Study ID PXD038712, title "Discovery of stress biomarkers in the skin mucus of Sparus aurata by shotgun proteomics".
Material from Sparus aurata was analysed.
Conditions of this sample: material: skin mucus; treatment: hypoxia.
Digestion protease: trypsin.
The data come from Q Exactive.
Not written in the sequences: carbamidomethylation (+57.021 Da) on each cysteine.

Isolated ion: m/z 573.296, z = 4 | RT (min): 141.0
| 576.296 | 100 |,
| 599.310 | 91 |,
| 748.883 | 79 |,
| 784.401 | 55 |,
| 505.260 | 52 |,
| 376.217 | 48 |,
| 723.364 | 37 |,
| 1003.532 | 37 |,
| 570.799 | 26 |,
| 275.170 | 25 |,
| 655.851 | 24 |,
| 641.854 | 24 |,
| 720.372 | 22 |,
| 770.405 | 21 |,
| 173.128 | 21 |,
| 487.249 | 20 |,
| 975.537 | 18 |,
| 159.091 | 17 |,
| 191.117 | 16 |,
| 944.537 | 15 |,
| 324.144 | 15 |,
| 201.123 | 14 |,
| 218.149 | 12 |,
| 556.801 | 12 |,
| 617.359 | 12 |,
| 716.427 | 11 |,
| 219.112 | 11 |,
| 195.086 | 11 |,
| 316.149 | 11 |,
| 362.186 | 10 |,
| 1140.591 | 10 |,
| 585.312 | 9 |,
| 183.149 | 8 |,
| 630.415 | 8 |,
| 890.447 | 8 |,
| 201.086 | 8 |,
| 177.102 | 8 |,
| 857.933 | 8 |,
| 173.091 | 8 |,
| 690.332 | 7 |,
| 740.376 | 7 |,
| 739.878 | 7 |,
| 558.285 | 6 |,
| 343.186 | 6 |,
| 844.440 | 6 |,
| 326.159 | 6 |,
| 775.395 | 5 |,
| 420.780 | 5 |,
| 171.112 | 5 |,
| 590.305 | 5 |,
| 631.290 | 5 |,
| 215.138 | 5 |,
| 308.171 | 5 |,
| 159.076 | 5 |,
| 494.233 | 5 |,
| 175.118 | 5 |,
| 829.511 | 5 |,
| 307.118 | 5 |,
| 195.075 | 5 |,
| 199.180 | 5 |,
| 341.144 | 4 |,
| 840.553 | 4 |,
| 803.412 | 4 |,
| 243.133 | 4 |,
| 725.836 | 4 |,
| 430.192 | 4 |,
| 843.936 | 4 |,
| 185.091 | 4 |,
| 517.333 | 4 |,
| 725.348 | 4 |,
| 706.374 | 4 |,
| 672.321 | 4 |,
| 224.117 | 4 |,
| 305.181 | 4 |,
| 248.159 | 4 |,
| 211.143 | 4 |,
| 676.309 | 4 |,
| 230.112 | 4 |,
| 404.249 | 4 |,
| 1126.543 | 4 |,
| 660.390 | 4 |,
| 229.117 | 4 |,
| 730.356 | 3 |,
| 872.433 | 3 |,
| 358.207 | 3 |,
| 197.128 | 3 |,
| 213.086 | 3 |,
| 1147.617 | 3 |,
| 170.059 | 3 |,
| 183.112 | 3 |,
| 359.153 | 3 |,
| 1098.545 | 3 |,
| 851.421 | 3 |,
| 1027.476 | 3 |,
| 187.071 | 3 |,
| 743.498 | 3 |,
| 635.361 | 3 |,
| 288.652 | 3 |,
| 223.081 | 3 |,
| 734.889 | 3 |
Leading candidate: WRYPSLSLHGIEGAFAETGAK (0.99)
Mods: none; Monoisotopic mass: 2289.1542 Da; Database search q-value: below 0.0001; Source protein: Cytosolic non-specific dipeptidase (CNDP2, A0A671W6L7); Neutral mass: 2289.155 Da; Order taken from the database: W1-R2, Y3-P4, A20-K21
Interpreted peaks:
- internal TG, 159.076
- imm. W, 159.091
- internal GI, 171.112
- internal AE-CO, 173.091
- internal PS, 185.091
- internal EG, 187.071
- internal AF-CO, 191.117
- internal HG, 195.086
- internal AE, 201.086
- y2-NH3, 201.123
- internal IE-CO, 215.138
- y2, 218.149
- internal AF, 219.112
- internal TGA, 230.112
- internal IE, 243.133
- y3, 275.170
- y6^2, 288.652
- internal LHG, 308.171
- b2-NH3, 326.159
- b2, 343.186
- y4-H2O, 358.207
- internal AETG, 359.153
- y7^2, 362.186
- y4, 376.217
- y5-H2O, 487.249
- y5, 505.260
- y6-H2O, 558.285
- b9^2, 570.799
- y6, 576.296
- b10-H2O^2, 590.305
- b10^2, 599.310
- b11^2, 655.851
- b5-H2O, 672.321
- b5, 690.332
- b12^2, 720.372
- y7, 723.364
- b13-H2O^2, 739.878
- b13-NH3^2, 740.376
- b13^2, 748.883
- b14-H2O^2, 775.395
- b14^2, 784.401
- b6, 803.412
- y17^2, 844.440
- y9, 851.421
- b15^2, 857.933
- b7-H2O, 872.433
- b7, 890.447
- a8, 975.537
- b8, 1003.532
- b9, 1140.591